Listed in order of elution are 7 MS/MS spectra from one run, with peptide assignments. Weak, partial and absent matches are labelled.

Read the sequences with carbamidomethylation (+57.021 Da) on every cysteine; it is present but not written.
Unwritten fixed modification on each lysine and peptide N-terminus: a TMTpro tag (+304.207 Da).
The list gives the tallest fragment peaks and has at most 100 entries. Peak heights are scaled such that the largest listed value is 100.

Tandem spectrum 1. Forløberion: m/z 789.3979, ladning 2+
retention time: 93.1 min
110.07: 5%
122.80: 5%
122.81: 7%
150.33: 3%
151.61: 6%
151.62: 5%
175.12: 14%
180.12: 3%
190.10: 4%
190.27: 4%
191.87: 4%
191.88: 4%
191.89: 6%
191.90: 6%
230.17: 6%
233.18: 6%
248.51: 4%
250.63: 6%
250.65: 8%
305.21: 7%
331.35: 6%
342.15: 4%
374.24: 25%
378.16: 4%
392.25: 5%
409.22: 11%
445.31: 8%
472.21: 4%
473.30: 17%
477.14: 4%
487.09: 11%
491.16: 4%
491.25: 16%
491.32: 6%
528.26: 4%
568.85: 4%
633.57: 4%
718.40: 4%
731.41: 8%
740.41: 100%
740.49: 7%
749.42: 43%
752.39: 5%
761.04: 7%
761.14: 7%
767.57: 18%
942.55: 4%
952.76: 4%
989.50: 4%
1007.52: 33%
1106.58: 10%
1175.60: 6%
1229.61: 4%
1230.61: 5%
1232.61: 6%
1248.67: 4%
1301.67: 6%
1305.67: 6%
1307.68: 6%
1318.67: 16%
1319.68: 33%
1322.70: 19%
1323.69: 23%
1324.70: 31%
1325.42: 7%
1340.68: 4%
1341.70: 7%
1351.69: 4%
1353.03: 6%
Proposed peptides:
1) S[Phospho]VPGTTLESFR (0.99)
Molecular formula: C60[13C]7H110N15[15N]2O24P
From protein: Rho guanine nucleotide exchange factor 28 (Arhgef28, P97433)
Fragment assignments: y1 (175.12), cleaved tag (305.21), y3 (409.22), b1 (472.21), b2-H3PO4 (473.30), prec-H3PO4 2+ (740.41), y6 (752.39), y9-H2O (989.50), y9 (1007.52), y10 (1106.58)

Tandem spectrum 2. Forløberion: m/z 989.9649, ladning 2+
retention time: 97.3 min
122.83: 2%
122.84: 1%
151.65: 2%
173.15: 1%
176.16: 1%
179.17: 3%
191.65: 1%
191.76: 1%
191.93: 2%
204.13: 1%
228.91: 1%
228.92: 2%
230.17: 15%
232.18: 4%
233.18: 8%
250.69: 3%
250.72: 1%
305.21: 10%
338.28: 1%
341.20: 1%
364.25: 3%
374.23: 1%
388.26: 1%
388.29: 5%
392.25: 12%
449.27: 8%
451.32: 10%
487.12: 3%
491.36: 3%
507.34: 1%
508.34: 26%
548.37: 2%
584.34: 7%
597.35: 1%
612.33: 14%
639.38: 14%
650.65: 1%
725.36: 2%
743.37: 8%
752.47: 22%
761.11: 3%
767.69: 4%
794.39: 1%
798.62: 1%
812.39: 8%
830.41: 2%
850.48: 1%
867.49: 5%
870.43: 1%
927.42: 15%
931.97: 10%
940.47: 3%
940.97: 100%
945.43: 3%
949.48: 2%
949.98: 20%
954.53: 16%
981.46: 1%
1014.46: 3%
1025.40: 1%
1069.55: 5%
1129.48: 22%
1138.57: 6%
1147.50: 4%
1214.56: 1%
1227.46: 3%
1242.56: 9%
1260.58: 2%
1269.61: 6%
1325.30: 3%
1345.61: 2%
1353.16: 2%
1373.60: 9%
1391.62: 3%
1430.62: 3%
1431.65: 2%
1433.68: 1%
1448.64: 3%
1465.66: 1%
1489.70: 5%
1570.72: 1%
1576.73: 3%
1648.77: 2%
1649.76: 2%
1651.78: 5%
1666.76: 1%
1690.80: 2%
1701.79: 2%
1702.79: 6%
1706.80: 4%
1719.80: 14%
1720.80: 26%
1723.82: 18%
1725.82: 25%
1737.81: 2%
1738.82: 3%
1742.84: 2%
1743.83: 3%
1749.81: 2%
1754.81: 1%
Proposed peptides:
1) SGYMS[Phospho]DSDLMGK (0.99)
Molecular formula: C68[13C]14H134N15[15N]4O30PS2
From protein: Neuron navigator 1 (Nav1, Q8CH77)
Fragment assignments: cleaved tag (305.21), a1 (364.25), b1 (392.25), b2 (449.27), y1 (451.32), y2 (508.34), a3 (584.34), b3 (612.33), y3 (639.38), b4-H2O (725.36), b4 (743.37), y4 (752.47), b5-H3PO4 (812.39), y5 (867.49), b6-H3PO4 (927.42), prec-H3PO4 2+ (940.97), y6 (954.53), prec-NH3 2+ (981.46), b7-H3PO4 (1014.46), b6 (1025.40), y7 (1069.55), b8-H3PO4 (1129.48), y8-H3PO4 (1138.57), b8 (1227.46), b9-H3PO4 (1242.56), y9-H3PO4 (1269.61), b10-H3PO4 (1373.60), b11-H3PO4 (1430.62), y11-H3PO4 (1489.70)

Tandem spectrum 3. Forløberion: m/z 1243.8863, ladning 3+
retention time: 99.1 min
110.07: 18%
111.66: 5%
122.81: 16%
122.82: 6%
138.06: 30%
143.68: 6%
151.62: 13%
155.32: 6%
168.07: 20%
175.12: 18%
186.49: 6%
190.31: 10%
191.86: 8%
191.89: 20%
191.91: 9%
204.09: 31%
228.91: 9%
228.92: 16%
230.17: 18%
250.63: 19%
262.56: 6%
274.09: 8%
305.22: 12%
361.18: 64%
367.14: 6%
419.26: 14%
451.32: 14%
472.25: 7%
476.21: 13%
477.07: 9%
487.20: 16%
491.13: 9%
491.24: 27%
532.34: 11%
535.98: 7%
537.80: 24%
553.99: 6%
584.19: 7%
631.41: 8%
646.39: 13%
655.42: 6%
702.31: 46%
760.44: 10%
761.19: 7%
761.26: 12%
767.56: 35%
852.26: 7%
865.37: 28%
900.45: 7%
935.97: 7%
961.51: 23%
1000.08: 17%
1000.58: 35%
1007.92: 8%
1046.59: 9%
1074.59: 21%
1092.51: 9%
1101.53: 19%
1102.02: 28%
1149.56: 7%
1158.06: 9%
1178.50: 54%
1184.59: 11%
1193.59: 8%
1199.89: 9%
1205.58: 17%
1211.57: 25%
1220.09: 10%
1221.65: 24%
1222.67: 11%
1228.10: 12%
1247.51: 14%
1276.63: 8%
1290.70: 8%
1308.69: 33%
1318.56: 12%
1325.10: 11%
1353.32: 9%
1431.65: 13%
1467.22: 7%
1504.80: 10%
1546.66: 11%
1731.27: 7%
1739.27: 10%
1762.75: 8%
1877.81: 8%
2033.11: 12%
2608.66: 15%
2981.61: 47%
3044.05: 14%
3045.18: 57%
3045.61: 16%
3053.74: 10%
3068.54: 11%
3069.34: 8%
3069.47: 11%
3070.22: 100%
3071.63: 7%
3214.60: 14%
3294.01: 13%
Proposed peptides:
1) NLNNSNLFSPVNHDSEDLAS[Phospho]PSEYPENGER (0.55)
2) NLNNSNLFSPVNHDS[Phospho]EDLASPSEYPENGER (0.35)
3) NLNNSNLFSPVNHDSEDLASPS[Phospho]EYPENGER (0.05)
The fragments leave the site open.
From protein: Nuclear pore complex protein Nup98-Nup96 (Nup98, Q6PFD9)
Fragment assignments (best match): immonium H (110.07), y1 (175.12), cleaved tag (305.22), y3 (361.18), internal NHD (367.14), b1 (419.26), b2 (532.34), b3 (646.39), b4 (760.44), b14 2+ (935.97), b6 (961.51), a7 (1046.59), b7 (1074.59), b17-H2O 2+ (1092.51), b17 2+ (1101.53), b18-NH3 2+ (1149.56), b18 2+ (1158.06), b19-H2O 2+ (1184.59), b19 2+ (1193.59), b8 (1221.65), b20-H3PO4 2+ (1228.10), b21-H3PO4 2+ (1276.63), b9 (1308.69), b11 (1504.80)

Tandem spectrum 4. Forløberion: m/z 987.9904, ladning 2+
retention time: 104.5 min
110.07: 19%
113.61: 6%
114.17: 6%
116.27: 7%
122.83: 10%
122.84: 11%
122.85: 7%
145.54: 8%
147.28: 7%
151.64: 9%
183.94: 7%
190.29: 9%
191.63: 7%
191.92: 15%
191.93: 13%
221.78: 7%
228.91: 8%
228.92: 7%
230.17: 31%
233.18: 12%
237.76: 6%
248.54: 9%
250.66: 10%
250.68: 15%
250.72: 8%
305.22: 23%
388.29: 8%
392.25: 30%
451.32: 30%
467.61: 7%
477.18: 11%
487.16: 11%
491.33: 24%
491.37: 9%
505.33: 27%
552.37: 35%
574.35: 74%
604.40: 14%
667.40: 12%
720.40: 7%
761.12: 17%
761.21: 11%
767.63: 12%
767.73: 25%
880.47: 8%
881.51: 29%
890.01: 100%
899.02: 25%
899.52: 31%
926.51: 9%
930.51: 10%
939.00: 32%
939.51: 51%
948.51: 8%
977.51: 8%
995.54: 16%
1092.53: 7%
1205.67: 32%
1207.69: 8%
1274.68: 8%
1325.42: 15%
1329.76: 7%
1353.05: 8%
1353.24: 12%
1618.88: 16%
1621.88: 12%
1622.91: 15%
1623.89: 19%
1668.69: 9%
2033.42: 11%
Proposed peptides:
1) SLS[Phospho]PLS[Phospho]GTTDTK (0.95)
Molecular formula: C66[13C]14H139N15[15N]4O33P2
From protein: Apoptotic chromatin condensation inducer in the nucleus (Acin1, Q9JIX8)
Fragment assignments: cleaved tag (305.22), b1 (392.25), y1 (451.32), b2 (505.33), y2 (552.37), b3-H3PO4 (574.35), y3 (667.40), y6 (926.51), prec-H3PO4 2+ (939.00), prec-H3PO4 2+ isotope (939.51), y7-H3PO4 (995.54), y9-H3PO4 (1205.67)

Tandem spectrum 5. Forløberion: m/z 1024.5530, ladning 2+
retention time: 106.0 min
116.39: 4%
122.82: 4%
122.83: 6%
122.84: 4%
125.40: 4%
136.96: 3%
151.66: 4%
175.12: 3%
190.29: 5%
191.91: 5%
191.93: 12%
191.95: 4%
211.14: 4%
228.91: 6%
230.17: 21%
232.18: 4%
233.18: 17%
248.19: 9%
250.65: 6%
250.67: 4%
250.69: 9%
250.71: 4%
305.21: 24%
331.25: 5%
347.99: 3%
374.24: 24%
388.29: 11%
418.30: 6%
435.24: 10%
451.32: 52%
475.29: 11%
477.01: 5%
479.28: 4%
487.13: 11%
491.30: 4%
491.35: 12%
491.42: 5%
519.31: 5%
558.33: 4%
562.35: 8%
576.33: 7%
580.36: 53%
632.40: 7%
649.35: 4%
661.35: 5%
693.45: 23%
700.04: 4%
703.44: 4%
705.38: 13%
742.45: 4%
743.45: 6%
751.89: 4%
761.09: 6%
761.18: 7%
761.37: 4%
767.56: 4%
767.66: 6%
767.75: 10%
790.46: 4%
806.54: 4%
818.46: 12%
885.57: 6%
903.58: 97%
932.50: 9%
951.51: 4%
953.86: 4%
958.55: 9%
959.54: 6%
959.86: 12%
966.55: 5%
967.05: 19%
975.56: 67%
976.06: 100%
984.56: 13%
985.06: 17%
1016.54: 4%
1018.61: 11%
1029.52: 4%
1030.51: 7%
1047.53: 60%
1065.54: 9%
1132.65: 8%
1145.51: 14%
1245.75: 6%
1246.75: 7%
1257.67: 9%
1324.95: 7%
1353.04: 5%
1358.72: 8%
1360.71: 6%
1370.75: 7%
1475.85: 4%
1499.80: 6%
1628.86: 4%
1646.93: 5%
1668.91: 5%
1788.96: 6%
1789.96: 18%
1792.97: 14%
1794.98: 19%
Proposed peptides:
1) S[Phospho]TTELNDPLIEK (0.90)
Molecular formula: C74[13C]14H149N16[15N]4O32P
From protein: LIM domain only 7 (Lmo7, A0AAQ4VMW3)
Fragment assignments: internal PL (211.14), cleaved tag (305.21), y1 (451.32), b2-H3PO4 (475.29), y7-NH3 2+ (558.33), y2-H2O (562.35), b3-H3PO4 (576.33), y2 (580.36), y3 (693.45), b4-H3PO4 (705.38), y4 (806.54), b5-H3PO4 (818.46), y5-H2O (885.57), y5 (903.58), b6-H3PO4 (932.50), prec-H3PO4 2+ (975.56), prec-H3PO4 2+ isotope (976.06), y6 (1018.61), b7-H3PO4 (1047.53), y7 (1132.65), b7 (1145.51), y8 (1245.75), y8 isotope (1246.75), b9-H3PO4 (1257.67), b10-H3PO4 (1370.75), y10 (1475.85), b11-H3PO4 (1499.80)

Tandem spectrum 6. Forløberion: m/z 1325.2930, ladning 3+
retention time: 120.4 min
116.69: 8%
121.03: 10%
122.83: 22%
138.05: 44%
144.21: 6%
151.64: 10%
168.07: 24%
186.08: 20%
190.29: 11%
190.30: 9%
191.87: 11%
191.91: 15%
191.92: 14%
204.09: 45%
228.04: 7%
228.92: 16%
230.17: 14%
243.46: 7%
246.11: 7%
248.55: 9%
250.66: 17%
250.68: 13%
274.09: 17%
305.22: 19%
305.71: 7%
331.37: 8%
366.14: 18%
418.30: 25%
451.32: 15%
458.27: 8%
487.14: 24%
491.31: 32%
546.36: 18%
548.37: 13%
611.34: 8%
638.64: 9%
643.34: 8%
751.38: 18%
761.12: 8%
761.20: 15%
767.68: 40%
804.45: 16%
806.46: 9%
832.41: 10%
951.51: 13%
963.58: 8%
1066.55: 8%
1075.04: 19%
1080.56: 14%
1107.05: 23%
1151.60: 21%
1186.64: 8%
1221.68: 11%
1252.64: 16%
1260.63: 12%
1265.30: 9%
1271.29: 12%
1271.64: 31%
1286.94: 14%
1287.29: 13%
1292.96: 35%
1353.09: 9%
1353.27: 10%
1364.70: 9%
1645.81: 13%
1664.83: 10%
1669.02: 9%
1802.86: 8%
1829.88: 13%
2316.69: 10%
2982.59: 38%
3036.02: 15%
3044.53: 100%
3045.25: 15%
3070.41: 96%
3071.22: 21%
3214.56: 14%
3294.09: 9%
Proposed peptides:
1) LQEEFEATLGGS[Phospho]DPNSIANDTDKDTDM[Oxidation]SLR (0.85)
Molecular formula: C150[13C]14H264N39[15N]4O66PS
From protein: Mitoguardin 1 (Miga1, Q4QQM5)
Fragment assignments: cleaved tag (305.22), b1 (418.30), y4-CH4SO (458.27), b2 (546.36), y8-CH4SO 2+ (611.34), y8 2+ (643.34), y10 2+ (751.38), b4 (804.45), b5 (951.51), y17-CH4SO 2+ (1075.04), b6 (1080.56), y17 2+ (1107.05), b7 (1151.60), y8-CH4SO (1221.68), b8 (1252.64), y22-NH3 2+ (1353.09)

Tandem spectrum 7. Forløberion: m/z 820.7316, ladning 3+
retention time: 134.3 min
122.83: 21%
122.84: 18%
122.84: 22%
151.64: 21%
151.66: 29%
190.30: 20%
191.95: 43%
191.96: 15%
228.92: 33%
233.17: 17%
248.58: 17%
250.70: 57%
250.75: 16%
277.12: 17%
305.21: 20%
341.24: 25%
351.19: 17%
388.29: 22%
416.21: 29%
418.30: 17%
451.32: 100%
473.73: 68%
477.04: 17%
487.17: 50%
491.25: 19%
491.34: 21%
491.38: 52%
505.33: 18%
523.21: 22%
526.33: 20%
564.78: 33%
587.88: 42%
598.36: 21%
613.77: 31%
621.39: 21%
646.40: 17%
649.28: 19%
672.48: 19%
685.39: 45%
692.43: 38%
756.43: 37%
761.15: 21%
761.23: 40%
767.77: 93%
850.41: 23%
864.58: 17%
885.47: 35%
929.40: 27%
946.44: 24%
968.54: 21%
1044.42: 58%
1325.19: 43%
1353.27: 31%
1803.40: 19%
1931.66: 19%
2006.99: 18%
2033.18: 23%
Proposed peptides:
1) AQS[Phospho]EEDLSALFEASM[Oxidation]K (0.90)
Molecular formula: C90[13C]14H169N20[15N]4O39PS
From protein: Hydroxyacid-oxoacid transhydrogenase, mitochondrial (Adhfe1, Q8R0N6)
Fragment assignments: cleaved tag (305.21), y1 (451.32), y2 (598.36), y3-CH4SO (621.39), y3 (685.39), y4-CH4SO (692.43), y4 (756.43), y5 (885.47), b5 (929.40), b6-H3PO4 (946.44), y6-CH4SO (968.54), b6 (1044.42)

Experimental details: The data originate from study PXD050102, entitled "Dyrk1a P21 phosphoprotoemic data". Species: Mus musculus. Experimental condition: material: whole brain; time: postnatal day 21; extract: phosphopeptide immunoaffinity enrichment. Digestion protease: trypsin. The fragmentation method was HCD, and the measurements were made on Orbitrap Fusion.